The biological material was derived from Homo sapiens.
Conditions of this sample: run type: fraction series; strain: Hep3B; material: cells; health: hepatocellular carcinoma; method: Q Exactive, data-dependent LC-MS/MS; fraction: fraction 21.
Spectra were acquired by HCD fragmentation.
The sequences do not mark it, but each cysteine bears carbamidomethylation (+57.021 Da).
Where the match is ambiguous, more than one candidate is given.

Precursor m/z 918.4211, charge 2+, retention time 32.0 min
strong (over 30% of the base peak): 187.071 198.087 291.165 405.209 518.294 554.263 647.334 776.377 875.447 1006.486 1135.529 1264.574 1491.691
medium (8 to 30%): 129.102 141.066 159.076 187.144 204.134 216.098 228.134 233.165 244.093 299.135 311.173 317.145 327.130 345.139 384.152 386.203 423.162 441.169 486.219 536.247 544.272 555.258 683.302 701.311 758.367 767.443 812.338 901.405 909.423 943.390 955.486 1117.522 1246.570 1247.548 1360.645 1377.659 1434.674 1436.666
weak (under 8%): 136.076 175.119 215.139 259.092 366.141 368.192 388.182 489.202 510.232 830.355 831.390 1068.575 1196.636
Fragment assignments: y2 +GK (204.134); y3 +S (291.165); y4 +N (405.209); y5 +L (518.294); y6 +E (647.334); y7 +E (776.377); y8 +V (875.447); y9 +M (1006.486); y10 +E (1135.529); y11 +E (1264.574); y12 +L (1377.659); y13 +G (1434.674); y14 +G (1491.691); b2 +GT (159.076); b3 +G (216.098); b4 +E (345.139); b8 (701.311); b9 +E (830.355); y1-H2O (129.102); y4-NH3 (388.182); y7-H2O (758.367); y10-H2O (1117.522); y11-H2O (1246.570); y11-NH3 (1247.548); y12-NH3 (1360.645); b2-H2O (141.066); b3-H2O (198.087); b4-H2O (327.130); b5-H2O (384.152); b6-H2O (441.169); b7-H2O (554.263); b8-H2O (683.302); b9-H2O (812.338); b10-H2O (943.390); a4 (317.145); parent-H2O++ (909.423); internal-GE (187.071); internal-LN (228.134); internal-GEG (244.093); internal-EE (259.092); internal-EELN (486.219); internal-EEMV (489.202)
Call: GTGEGGLEEMVEELNSGK
How sure: 0.99
Lower-ranked matches: none
Modifications: none | Chemical formula: C74H122N20O32S | Mass error: +1.2 ppm | Share of listed intensity explained: 86% | Precursor neutral mass: 1834.828 Da